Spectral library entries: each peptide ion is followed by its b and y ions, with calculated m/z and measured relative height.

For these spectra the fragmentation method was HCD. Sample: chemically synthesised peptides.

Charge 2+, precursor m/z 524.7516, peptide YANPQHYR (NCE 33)
175.119 [12] <y(1)>; 235.108 [38] <b(2)>; 338.182 [9] <y(2)>; 349.151 [14] <b(3)>; 350.680 [40] <y(5)(2+)>
407.701 [26] <y(6)(2+)>; 443.220 [10] <y(7)(2+)>; 475.241 [20] <y(3)>; 603.300 [7] <y(4)>; 700.353 [100] <y(5)>
814.395 [38] <y(6)>; 885.433 [16] <y(7)>

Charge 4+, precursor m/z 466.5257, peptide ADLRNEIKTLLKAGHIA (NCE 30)
187.071 [10] <b(2)>; 203.139 [22] <y(2)>; 234.632 [3] <y(5)(2+)>; 298.679 [6] <y(6)(2+)>; 340.198 [7] <y(3)>
350.175 [8] <b(6)(2+)>; 355.221 [3] <y(7)(2+)>; 388.920 [13] <y(11)(3+)>; 397.219 [13] <y(4)>; 411.763 [2] <y(8)(2+)>
456.257 [2] <b(4)>; 462.287 [16] <y(9)(2+)>; 468.257 [39] <y(5)>; 470.764 [4] <b(8)(2+)>; 489.628 [3] <b(13)(3+)>
521.288 [17] <b(9)(2+)>; 521.982 [5] <y(14)(3+)>; 526.335 [19] <y(10)(2+)>; 554.321 [100] <b(15)(3+)>; 559.677 [23] <y(15)(3+)>
570.299 [5] <b(5)>; 577.830 [16] <b(10)(2+)>; 582.877 [2] <y(11)(2+)>; 592.016 [4] <b(16)(3+)>; 596.352 [20] <y(6)>
598.019 [28] <y(16)(3+)>; 634.372 [5] <b(11)(2+)>; 698.420 [2] <b(12)(2+)>; 699.342 [37] <b(6)>; 704.420 [1] <y(13)(2+)>
709.436 [7] <y(7)>; 812.426 [28] <b(7)>; 822.520 [3] <y(8)>; 923.567 [4] <y(9)>; 940.521 [8] <b(8)>

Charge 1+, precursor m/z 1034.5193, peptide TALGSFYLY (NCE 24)
286.176 [2] <b(3)>; 295.165 [7] <y(2)>; 343.198 [4] <b(4)>; 430.230 [9] <b(5)>; 458.229 [9] <y(3)>
577.298 [45] <b(6)>; 605.297 [12] <y(4)>; 692.329 [4] <y(5)>; 740.361 [100] <b(7)>; 749.350 [9] <y(6)>
853.445 [94] <b(8)>; 862.435 [28] <y(7)>

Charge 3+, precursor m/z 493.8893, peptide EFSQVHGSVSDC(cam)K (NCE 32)
147.113 [12] <y(1)>; 255.105 [2] <y(4)(2+)>; 277.118 [3] <b(2)>; 304.639 [1] <y(5)(2+)>; 307.143 [100] <y(2)>
422.170 [9] <y(3)>; 436.698 [2] <b(8)(2+)>; 445.195 [64] <y(8)(2+)>; 486.233 [1] <b(9)(2+)>; 494.729 [29] <y(9)(2+)>
509.202 [33] <y(4)>; 558.759 [5] <y(10)(2+)>; 602.275 [58] <y(11)(2+)>; 608.271 [9] <y(5)>; 675.809 [4] <y(12)(2+)>
695.303 [9] <y(6)>; 752.324 [48] <y(7)>; 889.383 [22] <y(8)>; 988.452 [5] <y(9)>

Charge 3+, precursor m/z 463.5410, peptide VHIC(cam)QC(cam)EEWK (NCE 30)
147.113 [52] <y(1)>; 237.135 [100] <b(2)>; 255.628 [6] <b(4)(2+)>; 319.658 [47] <b(5)(2+)>; 333.192 [88] <y(2)>
350.219 [100] <b(3)>; 376.158 [9] <y(5)(2+)>; 399.673 [2] <b(6)(2+)>; 440.187 [2] <y(6)(2+)>; 462.235 [33] <y(3)>
510.249 [53] <b(4)>; 591.277 [73] <y(4)>; 638.308 [38] <b(5)>; 751.308 [48] <y(5)>; 798.339 [7] <b(6)>
927.381 [2] <b(7)>; 1039.397 [2] <y(7)>; 1056.424 [6] <b(8)>

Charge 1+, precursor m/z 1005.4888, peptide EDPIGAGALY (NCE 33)
182.081 [8] <y(1)>; 245.077 [20] <b(2)>; 295.165 [24] <y(2)>; 342.130 [28] <b(3)>; 455.214 [9] <b(4)>
512.235 [27] <b(5)>; 551.282 [13] <y(6)>; 583.272 [54] <b(6)>; 640.294 [39] <b(7)>; 711.331 [100] <b(8)>
761.419 [38] <y(8)>; 824.415 [29] <b(9)>

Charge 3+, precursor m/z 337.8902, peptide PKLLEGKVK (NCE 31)
147.113 [63] <y(1)>; 187.642 [5] <y(3)(2+)>; 216.152 [50] <y(4)(2+)>; 226.155 [55] <b(2)>; 226.665 [3] <b(4)(2+)>
246.181 [73] <y(2)>; 291.186 [2] <b(5)(2+)>; 339.239 [49] <b(3)>; 374.276 [14] <y(3)>; 383.745 [4] <b(7)(2+)>
393.758 [4] <y(7)(2+)>; 431.298 [100] <y(4)>; 452.323 [11] <b(4)>; 457.805 [23] <y(8)(2+)>; 560.340 [66] <y(5)>
581.366 [4] <b(5)>; 638.387 [5] <b(6)>; 673.424 [54] <y(6)>; 766.482 [2] <b(7)>; 786.508 [23] <y(7)>

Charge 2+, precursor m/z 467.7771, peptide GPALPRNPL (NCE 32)
155.081 [22] <b(2)>; 226.119 [44] <b(3)>; 229.155 [5] <y(2)>; 298.679 [1] <y(5)(2+)>; 339.203 [3] <b(4)>
343.198 [1] <y(3)>; 439.266 [2] <y(8)(2+)>; 499.299 [2] <y(4)>; 596.352 [100] <y(5)>; 706.399 [6] <b(7)>
709.436 [16] <y(6)>; 780.473 [25] <y(7)>

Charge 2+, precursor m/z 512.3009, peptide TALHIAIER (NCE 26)
173.092 [24] <b(2)>; 175.119 [12] <y(1)>; 286.176 [7] <b(3)>; 304.162 [4] <y(2)>; 369.716 [100] <y(6)(2+)>
417.246 [9] <y(3)>; 423.235 [36] <b(4)>; 426.259 [75] <y(7)(2+)>; 461.777 [19] <y(8)(2+)>; 488.283 [59] <y(4)>
536.319 [21] <b(5)>; 601.367 [61] <y(5)>; 607.356 [5] <b(6)>; 720.440 [2] <b(7)>; 738.426 [37] <y(6)>
849.483 [3] <b(8)>; 851.510 [10] <y(7)>

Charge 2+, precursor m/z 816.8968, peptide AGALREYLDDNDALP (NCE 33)
116.071 [100] <y(1)>; 129.066 [7] <b(2)>; 200.103 [9] <b(3)>; 229.155 [32] <y(2)>; 313.187 [4] <b(4)>
381.201 [2] <b(7)(2+)>; 437.743 [3] <b(8)(2+)>; 469.288 [15] <b(5)>; 495.256 [9] <b(9)(2+)>; 552.770 [15] <b(10)(2+)>
598.331 [15] <b(6)>; 609.791 [13] <b(11)(2+)>; 667.305 [68] <b(12)(2+)>; 702.823 [7] <b(13)(2+)>; 761.394 [40] <b(7)>
874.478 [60] <b(8)>; 989.505 [41] <b(9)>; 1104.532 [33] <b(10)>; 1218.575 [6] <b(11)>; 1333.602 [47] <b(12)>
1404.639 [48] <b(13)>; 1517.723 [16] <b(14)>

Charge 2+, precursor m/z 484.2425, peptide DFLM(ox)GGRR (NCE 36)
175.119 [71] <y(1)>; 223.135 [13] <y(4)(2+)>; 263.103 [100] <b(2)>; 296.653 [4] <y(5)(2+)>; 353.195 [16] <y(6)(2+)>
376.187 [15] <b(3)>; 388.242 [2] <y(3)>; 426.729 [31] <y(7)(2+)>; 445.263 [27] <y(4)>; 592.298 [9] <y(5)>
705.382 [4] <y(6)>; 793.366 [4] <b(7)>